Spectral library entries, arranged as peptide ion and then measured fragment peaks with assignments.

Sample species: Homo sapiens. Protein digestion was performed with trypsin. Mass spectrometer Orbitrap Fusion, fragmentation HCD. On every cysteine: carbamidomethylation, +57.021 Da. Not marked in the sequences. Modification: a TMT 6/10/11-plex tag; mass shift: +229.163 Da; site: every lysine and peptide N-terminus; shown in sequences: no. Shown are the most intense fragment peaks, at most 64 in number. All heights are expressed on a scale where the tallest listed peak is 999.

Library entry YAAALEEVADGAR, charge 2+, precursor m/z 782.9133
mass_to_charge:1410.70; y:420
mass_to_charge:1409.69; y:384
mass_to_charge:1407.69; y:436
mass_to_charge:1406.68; y:171
mass_to_charge:1390.68; y:55
mass_to_charge:1335.66; y:158
mass_to_charge:1262.65; y:375; ann:b10
mass_to_charge:1172.59; y:304; ann:y12
mass_to_charge:1147.62; y:82; ann:b9
mass_to_charge:1101.55; y:193; ann:y11
mass_to_charge:1076.58; y:158; ann:b8
mass_to_charge:1037.44; y:53
mass_to_charge:1030.51; y:161; ann:y10
mass_to_charge:977.51; y:345; ann:b7
mass_to_charge:959.48; y:153; ann:y9
mass_to_charge:950.50; y:148
mass_to_charge:949.50; y:130
mass_to_charge:925.57; y:73
mass_to_charge:893.48; y:149
mass_to_charge:856.47; y:65
mass_to_charge:848.47; y:215; ann:b6
mass_to_charge:846.40; y:84; ann:y8
mass_to_charge:773.90; y:73; ann:precursor-H2O 2+
mass_to_charge:773.42; y:55
mass_to_charge:767.70; y:61
mass_to_charge:767.45; y:102
mass_to_charge:762.40; y:77
mass_to_charge:749.34; y:81
mass_to_charge:746.41; y:144
mass_to_charge:732.89; y:60
mass_to_charge:719.43; y:230; ann:b5
mass_to_charge:717.35; y:105; ann:y7
mass_to_charge:672.38; y:55
mass_to_charge:653.38; y:60
mass_to_charge:648.39; y:54
mass_to_charge:634.36; y:76
mass_to_charge:633.32; y:82
mass_to_charge:606.35; y:234; ann:b4
mass_to_charge:588.31; y:128; ann:y6
mass_to_charge:587.32; y:62
mass_to_charge:543.78; y:88
mass_to_charge:535.31; y:238; ann:b3
mass_to_charge:473.33; y:409
mass_to_charge:464.27; y:194; ann:b2
mass_to_charge:436.28; y:75; ann:a2
mass_to_charge:401.18; y:65; ann:y4-NH3
mass_to_charge:393.23; y:305; ann:b1
mass_to_charge:376.28; y:314
mass_to_charge:365.24; y:154; ann:a1
mass_to_charge:343.25; y:71
mass_to_charge:340.16; y:69
mass_to_charge:303.18; y:999; ann:y3
mass_to_charge:286.15; y:83; ann:y3-NH3
mass_to_charge:248.18; y:456
mass_to_charge:230.17; y:801; ann:cleaved tag
mass_to_charge:226.12; y:67
mass_to_charge:175.12; y:287; ann:y1
mass_to_charge:173.47; y:60
mass_to_charge:173.46; y:464
mass_to_charge:159.09; y:108
mass_to_charge:158.09; y:82; ann:y1-NH3
mass_to_charge:136.08; y:149; ann:Y immonium
mass_to_charge:120.08; y:129
mass_to_charge:110.07; y:247
ID confidence: 0.99

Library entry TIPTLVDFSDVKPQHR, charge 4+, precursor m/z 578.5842
mass_to_charge:1303.65; y:31
mass_to_charge:1301.65; y:28
mass_to_charge:1300.65; y:22
mass_to_charge:1283.65; y:17
mass_to_charge:1020.56; y:24
mass_to_charge:969.58; y:77; ann:b7
mass_to_charge:921.49; y:45
mass_to_charge:894.55; y:19; ann:y5
mass_to_charge:885.99; y:30; ann:y13 2+
mass_to_charge:854.56; y:30; ann:b6
mass_to_charge:835.47; y:90; ann:y12 2+
mass_to_charge:806.46; y:25
mass_to_charge:778.92; y:444; ann:y11 2+
mass_to_charge:769.92; y:35; ann:y11-H2O 2+
mass_to_charge:755.49; y:440; ann:b5
mass_to_charge:737.48; y:50; ann:b5-H2O
mass_to_charge:734.38; y:18
mass_to_charge:729.39; y:999; ann:y10 2+
mass_to_charge:728.89; y:38
mass_to_charge:727.49; y:89; ann:a5
mass_to_charge:720.88; y:73; ann:y10-NH3 2+
mass_to_charge:720.38; y:53; ann:y10-H2O 2+
mass_to_charge:711.46; y:30
mass_to_charge:671.88; y:530; ann:y9 2+
mass_to_charge:671.37; y:26
mass_to_charge:663.37; y:24; ann:y9-NH3 2+
mass_to_charge:659.40; y:31
mass_to_charge:642.40; y:549; ann:b4
mass_to_charge:641.40; y:21
mass_to_charge:624.39; y:334; ann:b4-H2O
mass_to_charge:614.41; y:38; ann:a4
mass_to_charge:598.34; y:324; ann:y8 2+
mass_to_charge:572.36; y:18; ann:DVK internal
mass_to_charge:554.83; y:116; ann:y7 2+
mass_to_charge:537.29; y:163; ann:y4
mass_to_charge:526.29; y:17; ann:PTLVD internal
mass_to_charge:520.26; y:24; ann:y4-NH3
mass_to_charge:497.31; y:240; ann:y6 2+
mass_to_charge:447.78; y:64; ann:y5 2+
mass_to_charge:444.30; y:411; ann:b2
mass_to_charge:426.29; y:20; ann:b2-H2O
mass_to_charge:416.31; y:37; ann:a2
mass_to_charge:376.28; y:28
mass_to_charge:369.24; y:50
mass_to_charge:355.24; y:77
mass_to_charge:331.22; y:80; ann:b1
mass_to_charge:328.19; y:19; ann:LVD internal
mass_to_charge:321.70; y:20
mass_to_charge:312.70; y:37
mass_to_charge:312.18; y:17; ann:y2
mass_to_charge:298.70; y:46
mass_to_charge:271.18; y:23
mass_to_charge:269.15; y:23; ann:y4 2+
mass_to_charge:248.18; y:17
mass_to_charge:235.11; y:45; ann:FS internal
mass_to_charge:230.17; y:68; ann:cleaved tag
mass_to_charge:215.10; y:26; ann:VD internal
mass_to_charge:187.11; y:19; ann:VD-CO internal
mass_to_charge:185.16; y:22
mass_to_charge:181.10; y:24
mass_to_charge:175.12; y:106; ann:y1
mass_to_charge:173.46; y:48
mass_to_charge:120.08; y:110; ann:F immonium
mass_to_charge:110.07; y:22; ann:H immonium
ID confidence: 0.99

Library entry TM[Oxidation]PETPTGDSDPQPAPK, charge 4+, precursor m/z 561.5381
mass_to_charge:1377.61; y:41; ann:b11
mass_to_charge:866.53; y:98; ann:y6
mass_to_charge:853.43; y:49
mass_to_charge:805.40; y:357; ann:b5
mass_to_charge:798.33; y:100
mass_to_charge:787.38; y:46; ann:b5-H2O
mass_to_charge:777.40; y:47; ann:a5
mass_to_charge:763.95; y:35
mass_to_charge:763.46; y:37
mass_to_charge:761.37; y:46
mass_to_charge:752.45; y:35; ann:y5-NH3
mass_to_charge:741.40; y:83; ann:b5-CH4SO
mass_to_charge:717.42; y:68
mass_to_charge:713.41; y:52
mass_to_charge:704.35; y:140; ann:b4
mass_to_charge:680.30; y:78
mass_to_charge:674.26; y:38
mass_to_charge:672.39; y:44
mass_to_charge:671.29; y:35
mass_to_charge:641.42; y:582; ann:y4
mass_to_charge:640.35; y:78; ann:b4-CH4SO
mass_to_charge:621.38; y:86
mass_to_charge:579.27; y:36
mass_to_charge:573.22; y:277; ann:PTGDSD internal
mass_to_charge:558.10; y:45
mass_to_charge:555.34; y:53
mass_to_charge:555.20; y:108
mass_to_charge:552.91; y:45
mass_to_charge:552.71; y:55
mass_to_charge:549.52; y:40
mass_to_charge:547.01; y:38
mass_to_charge:544.37; y:77; ann:y3
mass_to_charge:534.34; y:33
mass_to_charge:526.31; y:33
mass_to_charge:490.26; y:92
mass_to_charge:478.25; y:456; ann:b2
mass_to_charge:476.16; y:33
mass_to_charge:474.73; y:31
mass_to_charge:473.33; y:999; ann:y2
mass_to_charge:414.25; y:43; ann:b2-CH4SO
mass_to_charge:403.20; y:91
mass_to_charge:401.22; y:32
mass_to_charge:376.28; y:170; ann:y1
mass_to_charge:371.20; y:51
mass_to_charge:371.16; y:75; ann:PTGD internal
mass_to_charge:338.68; y:41
mass_to_charge:331.22; y:51; ann:b1
mass_to_charge:328.15; y:39; ann:PET internal
mass_to_charge:321.21; y:60; ann:y4 2+
mass_to_charge:320.68; y:39
mass_to_charge:248.18; y:152
mass_to_charge:239.63; y:40
mass_to_charge:237.17; y:138; ann:y2 2+
mass_to_charge:230.17; y:130; ann:cleaved tag
mass_to_charge:227.10; y:78; ann:PE internal
mass_to_charge:226.12; y:235; ann:PQ internal
mass_to_charge:199.11; y:73; ann:TP internal
mass_to_charge:175.12; y:61
mass_to_charge:173.46; y:122
mass_to_charge:171.11; y:40; ann:TP-CO internal
mass_to_charge:169.10; y:86; ann:PA internal
mass_to_charge:141.10; y:83; ann:PA-CO internal
mass_to_charge:115.09; y:132
mass_to_charge:110.07; y:60
ID confidence: 0.99

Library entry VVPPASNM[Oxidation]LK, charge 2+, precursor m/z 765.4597
mass_to_charge:1375.80; y:64
mass_to_charge:1372.79; y:41
mass_to_charge:1311.80; y:91
mass_to_charge:1309.79; y:52
mass_to_charge:1308.79; y:49
mass_to_charge:1307.79; y:27
mass_to_charge:1236.76; y:23
mass_to_charge:1201.68; y:63; ann:y9
mass_to_charge:1137.68; y:107; ann:y9-CH4SO
mass_to_charge:1102.61; y:381; ann:y8
mass_to_charge:1038.61; y:642; ann:y8-CH4SO
mass_to_charge:1037.62; y:31
mass_to_charge:1021.59; y:20
mass_to_charge:1020.60; y:26
mass_to_charge:1005.56; y:60; ann:y7
mass_to_charge:941.56; y:120; ann:y7-CH4SO
mass_to_charge:936.56; y:30
mass_to_charge:936.23; y:38
mass_to_charge:935.89; y:38
mass_to_charge:935.56; y:30
mass_to_charge:920.88; y:21
mass_to_charge:884.50; y:24
mass_to_charge:866.54; y:20
mass_to_charge:844.51; y:21; ann:y6-CH4SO
mass_to_charge:837.47; y:21; ann:y5
mass_to_charge:773.47; y:37; ann:y5-CH4SO
mass_to_charge:757.95; y:31
mass_to_charge:757.46; y:25
mass_to_charge:756.96; y:22
mass_to_charge:745.96; y:38
mass_to_charge:745.70; y:34
mass_to_charge:745.45; y:34
mass_to_charge:741.45; y:72
mass_to_charge:741.20; y:64
mass_to_charge:740.95; y:46
mass_to_charge:736.95; y:32
mass_to_charge:736.70; y:38
mass_to_charge:736.45; y:19
mass_to_charge:733.46; y:999; ann:precursor-CH4SO 2+
mass_to_charge:732.96; y:56
mass_to_charge:730.45; y:36
mass_to_charge:730.20; y:50
mass_to_charge:729.95; y:31
mass_to_charge:724.95; y:22
mass_to_charge:698.92; y:39
mass_to_charge:698.42; y:39
mass_to_charge:697.94; y:33
mass_to_charge:686.44; y:23; ann:y4-CH4SO
mass_to_charge:572.40; y:25; ann:y3-CH4SO
mass_to_charge:551.81; y:194; ann:y8 2+
mass_to_charge:525.36; y:21; ann:b3
mass_to_charge:519.81; y:225; ann:y8-CH4SO 2+
mass_to_charge:489.36; y:38; ann:y2
mass_to_charge:428.31; y:722; ann:b2
mass_to_charge:427.30; y:26
mass_to_charge:400.31; y:107; ann:a2
mass_to_charge:376.28; y:111; ann:y1
mass_to_charge:329.24; y:510; ann:b1
mass_to_charge:328.25; y:32
mass_to_charge:301.24; y:159; ann:a1
mass_to_charge:248.18; y:33
mass_to_charge:230.17; y:225; ann:cleaved tag
mass_to_charge:173.46; y:24
mass_to_charge:173.45; y:25
ID confidence: 0.99

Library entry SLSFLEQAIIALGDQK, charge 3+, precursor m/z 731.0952
mass_to_charge:1929.75; y:47
mass_to_charge:1218.69; y:212; ann:b9
mass_to_charge:1105.61; y:617; ann:b8
mass_to_charge:1086.68; y:59; ann:y8
mass_to_charge:1034.57; y:215; ann:b7
mass_to_charge:1023.00; y:33
mass_to_charge:1009.54; y:37
mass_to_charge:1006.57; y:34; ann:a7
mass_to_charge:973.59; y:291; ann:y7
mass_to_charge:962.51; y:55
mass_to_charge:922.45; y:95
mass_to_charge:906.51; y:352; ann:b6
mass_to_charge:869.49; y:41
mass_to_charge:862.49; y:45
mass_to_charge:860.50; y:474; ann:y6
mass_to_charge:791.41; y:178
mass_to_charge:789.47; y:400; ann:y5
mass_to_charge:777.47; y:570; ann:b5
mass_to_charge:762.39; y:134
mass_to_charge:734.42; y:41
mass_to_charge:682.44; y:46
mass_to_charge:680.86; y:36
mass_to_charge:676.38; y:999; ann:y4
mass_to_charge:675.38; y:41
mass_to_charge:673.37; y:97
mass_to_charge:664.39; y:346; ann:b4
mass_to_charge:661.35; y:42
mass_to_charge:658.37; y:36; ann:y4-H2O
mass_to_charge:646.38; y:41; ann:b4-H2O
mass_to_charge:619.36; y:198; ann:y3
mass_to_charge:609.85; y:83
mass_to_charge:587.32; y:74
mass_to_charge:553.31; y:775
mass_to_charge:544.80; y:52
mass_to_charge:544.30; y:34
mass_to_charge:534.35; y:42
mass_to_charge:517.79; y:278
mass_to_charge:517.32; y:53; ann:b3
mass_to_charge:504.33; y:417; ann:y2
mass_to_charge:501.31; y:39
mass_to_charge:487.31; y:62
mass_to_charge:462.27; y:78
mass_to_charge:453.76; y:418
mass_to_charge:433.30; y:61
mass_to_charge:430.29; y:42; ann:b2
mass_to_charge:395.24; y:38; ann:y5 2+
mass_to_charge:389.24; y:167
mass_to_charge:376.28; y:273; ann:y1
mass_to_charge:331.21; y:38
mass_to_charge:329.14; y:39; ann:EQA internal
mass_to_charge:258.11; y:142; ann:EQ internal
mass_to_charge:248.18; y:34
mass_to_charge:243.13; y:56; ann:LE internal
mass_to_charge:240.10; y:99; ann:EQ-H2O internal
mass_to_charge:230.17; y:173; ann:cleaved tag
mass_to_charge:200.10; y:43; ann:QA internal
mass_to_charge:185.13; y:39; ann:AI internal
mass_to_charge:175.12; y:53
mass_to_charge:173.46; y:336
mass_to_charge:173.45; y:62
mass_to_charge:157.13; y:47; ann:AI-CO internal
mass_to_charge:120.08; y:62; ann:F immonium
mass_to_charge:102.05; y:73; ann:E immonium
mass_to_charge:101.07; y:47; ann:Q immonium
ID confidence: 0.99